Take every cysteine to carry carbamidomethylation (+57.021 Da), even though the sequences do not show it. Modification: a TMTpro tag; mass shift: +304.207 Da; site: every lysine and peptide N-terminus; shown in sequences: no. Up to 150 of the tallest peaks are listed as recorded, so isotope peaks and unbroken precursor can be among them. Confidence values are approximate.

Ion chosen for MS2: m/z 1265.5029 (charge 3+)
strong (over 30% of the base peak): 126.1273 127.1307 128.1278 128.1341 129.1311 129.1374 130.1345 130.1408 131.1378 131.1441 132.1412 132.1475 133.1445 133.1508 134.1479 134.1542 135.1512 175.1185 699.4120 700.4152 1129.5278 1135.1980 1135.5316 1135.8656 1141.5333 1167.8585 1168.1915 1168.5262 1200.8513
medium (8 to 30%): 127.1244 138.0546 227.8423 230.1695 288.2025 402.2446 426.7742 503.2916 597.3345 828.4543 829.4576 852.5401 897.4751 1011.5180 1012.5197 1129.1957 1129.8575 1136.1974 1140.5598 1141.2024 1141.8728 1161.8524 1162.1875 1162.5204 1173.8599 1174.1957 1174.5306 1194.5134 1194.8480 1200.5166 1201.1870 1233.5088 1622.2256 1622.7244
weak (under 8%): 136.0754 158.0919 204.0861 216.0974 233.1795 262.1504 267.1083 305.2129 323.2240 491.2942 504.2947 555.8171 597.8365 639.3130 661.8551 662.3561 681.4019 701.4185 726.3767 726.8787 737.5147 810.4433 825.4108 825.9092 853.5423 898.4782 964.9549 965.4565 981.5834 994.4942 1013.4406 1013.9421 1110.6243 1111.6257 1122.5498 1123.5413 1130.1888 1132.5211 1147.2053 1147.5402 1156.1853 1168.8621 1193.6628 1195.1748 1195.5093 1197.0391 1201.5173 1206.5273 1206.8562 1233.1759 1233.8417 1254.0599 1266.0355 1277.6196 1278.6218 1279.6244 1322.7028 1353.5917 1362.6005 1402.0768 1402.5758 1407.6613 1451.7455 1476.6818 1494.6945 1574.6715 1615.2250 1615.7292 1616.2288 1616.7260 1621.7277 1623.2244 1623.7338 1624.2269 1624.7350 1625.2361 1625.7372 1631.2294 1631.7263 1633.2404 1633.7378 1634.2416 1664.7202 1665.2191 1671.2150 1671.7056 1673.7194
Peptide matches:
1) KDEET[Phospho]EESEY[Phospho]DS[Phospho]EHENS[Phospho]EPVTNIR, probability 40%
2) KDEET[Phospho]EES[Phospho]EYDS[Phospho]EHENS[Phospho]EPVTNIR, probability 35%
3) KDEET[Phospho]EES[Phospho]EY[Phospho]DSEHENS[Phospho]EPVTNIR, probability 20%
Same sequence; the site is what is uncertain.
Protein match: Pericentriolar material 1 protein (PCM1, Q15154)
Protein's organism: Homo sapiens
Explained peaks (top candidate): tag reporter at 126.1273, tag reporter at 127.1244, tag reporter at 127.1307, tag reporter at 128.1278, tag reporter at 128.1341, tag reporter at 129.1311, tag reporter at 129.1374, tag reporter at 130.1345, tag reporter at 130.1408, tag reporter at 131.1378, tag reporter at 131.1441, tag reporter at 132.1412, tag reporter at 132.1475, tag reporter at 133.1445, tag reporter at 133.1508, tag reporter at 134.1479, tag reporter at 134.1542, tag reporter at 135.1512, Imm-Y at 136.0754, y1-NH3 at 158.0919, y1 at 175.1185, internal TN at 216.0974, internal EH at 267.1083, y2 at 288.2025, whole tag at 305.2129, y3 at 402.2446, b2++ at 426.7742, b3++ at 491.2942, y4 at 503.2916, y4 isotope at 504.2947, b4++ at 555.8171, b5-H3PO4++ at 597.3345, b5-H3PO4++ isotope at 597.8365, y11-H3PO4++ at 639.3130, b6-H3PO4++ at 661.8551, b6-H3PO4++ isotope at 662.3561, y6-H2O at 681.4019, y6 at 699.4120, y6 isotope at 700.4152, y6 2nd isotope at 701.4185, b7-H3PO4++ at 726.3767, b7-H3PO4++ isotope at 726.8787, b1 at 737.5147, y7-H2O at 810.4433, y7 at 828.4543, y7 isotope at 829.4576, b2 at 852.5401, b2 isotope at 853.5423, y8-H3PO4 at 897.4751, y8-H3PO4 isotope at 898.4782, b3 at 981.5834, y9-H3PO4 at 1011.5180, y9-H3PO4 isotope at 1012.5197, b11-H3PO4++ at 1013.4406, b11-H3PO4++ isotope at 1013.9421, b4 at 1110.6243, b4 isotope at 1111.6257, y10-H3PO4 at 1140.5598, b5-H3PO4 at 1193.6628, y11-H3PO4 at 1277.6196, y11-H3PO4 isotope at 1278.6218, y11-H3PO4 2nd isotope at 1279.6244, b6-H3PO4 at 1322.7028, b7-H3PO4 at 1451.7455

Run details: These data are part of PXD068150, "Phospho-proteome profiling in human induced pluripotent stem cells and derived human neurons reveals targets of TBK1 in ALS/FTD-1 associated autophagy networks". Sample: Homo sapiens. Sample details: method: TMTpro 18-plex, Orbitrap HCD MS2. Protein cleavage by trypsin. Fragmentation | HCD.